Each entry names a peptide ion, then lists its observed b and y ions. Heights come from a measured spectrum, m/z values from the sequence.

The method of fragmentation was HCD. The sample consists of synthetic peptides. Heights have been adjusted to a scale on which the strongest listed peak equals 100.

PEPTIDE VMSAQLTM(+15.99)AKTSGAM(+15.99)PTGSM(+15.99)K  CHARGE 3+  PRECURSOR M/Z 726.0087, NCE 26
147.113 2 y1
231.116 20 b2
318.148 5 b3
517.244 4 b5
636.302 20 y6
723.325 8 y14(2+)
773.849 26 y15(2+)
783.338 4 y7
830.391 24 y16(2+)
894.420 11 y17(2+)
911.396 7 y9
929.939 17 y18(2+)
941.939 41 b19(2+)
973.455 100 y19(2+)
1038.975 10 y20(2+)
1099.476 7 y11
1298.608 3 y13

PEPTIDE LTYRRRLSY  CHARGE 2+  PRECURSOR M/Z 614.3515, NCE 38
182.081 77 y1
215.139 78 b2
269.113 62 y2
423.756 46 b6(2+)
480.299 50 b7(2+)
507.286 36 y7(2+)
523.815 100 b8(2+)
534.303 32 b4
538.298 72 y4
694.399 40 y5

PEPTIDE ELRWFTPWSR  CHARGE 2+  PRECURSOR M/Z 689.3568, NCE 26
175.119 9 y1
399.235 7 b3
545.283 7 y4
568.293 2 y8(2+)
624.835 100 y9(2+)
646.331 6 y5
793.399 6 y6
833.430 9 b6
979.478 15 y7
1116.562 2 b8
1203.595 7 b9